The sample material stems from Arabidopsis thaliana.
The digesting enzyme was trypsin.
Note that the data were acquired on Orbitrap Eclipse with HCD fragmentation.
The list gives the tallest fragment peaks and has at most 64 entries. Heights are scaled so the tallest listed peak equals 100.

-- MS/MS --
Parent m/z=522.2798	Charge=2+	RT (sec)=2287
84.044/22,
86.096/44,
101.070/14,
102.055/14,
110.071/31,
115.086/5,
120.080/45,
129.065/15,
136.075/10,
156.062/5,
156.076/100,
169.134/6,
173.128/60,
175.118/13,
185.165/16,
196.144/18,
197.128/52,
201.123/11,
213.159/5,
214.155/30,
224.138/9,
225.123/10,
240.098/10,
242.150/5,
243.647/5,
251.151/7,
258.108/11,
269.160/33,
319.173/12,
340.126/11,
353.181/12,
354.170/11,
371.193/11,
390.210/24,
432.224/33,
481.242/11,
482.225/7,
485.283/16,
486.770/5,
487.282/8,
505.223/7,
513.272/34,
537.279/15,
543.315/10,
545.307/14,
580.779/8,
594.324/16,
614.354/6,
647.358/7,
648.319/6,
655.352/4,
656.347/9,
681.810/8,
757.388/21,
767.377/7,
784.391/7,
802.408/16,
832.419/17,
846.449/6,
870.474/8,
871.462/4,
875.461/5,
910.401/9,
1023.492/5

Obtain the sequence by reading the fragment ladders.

Precursor at m/z 522.2798 and 2+, hence neutral mass 1042.545 Da.

Reading the y ions from the C-terminus, with water plus a proton (19.018) as the start:
y1 156.076: +137.058 = H
y2 269.160: +113.084 = L/I
y3 432.224: +163.064 = Y
y4 545.307: +113.083 = L/I
y6 802.408: +257.101 = a gap consistent with A + W, or E + Q
Remaining mass between the last y ion and MH+: 241.14 = a gap consistent with L/I + Q

b ladder (N-terminus first), start = proton (1.007):
b2 242.150: +241.143 = a gap consistent with L/I + Q
b3 371.193: +129.043 = E

Between the cleavages of b 371.193 and y 545.307, by the precursor mass: 128.06 = Q

Partial sequence: <241.143>EQLYLH. Mass does not tell L from I, so L stands for either.

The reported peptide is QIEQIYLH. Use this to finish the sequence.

QI weighs 241.143, for the gap of 241.143.
Calculated mass 1042.545 Da; observed 1042.545 Da.

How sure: near certain
Fragment ions: 156.076 y1+; 86.096 imm. L/I; 513.272 p-H2O++; 432.224 y3+; 269.160 y2+; 110.071 imm. H; 214.155 a2+; 84.044 imm. E-H2O; 757.388 b6-H2O+; 594.324 b5-H2O+; 802.408 y6+; 102.055 imm. E; 545.307 y4+; 101.070 a1+; 353.181 b3-H2O+; 371.193 b3+; 481.242 b4-H2O+; 258.108 internal-EQ; 354.170 b3-NH3+; 240.098 internal-EQ-H2O; 225.123 b2-NH3+; 136.075 imm. Y; 656.347 y5-NH3+; 224.138 b2-H2O+; 870.474 b7-H2O+; 784.391 y6-H2O+; 482.225 b4-NH3+; 251.151 y2-H2O+; 242.150 b2+; 871.462 b7-NH3+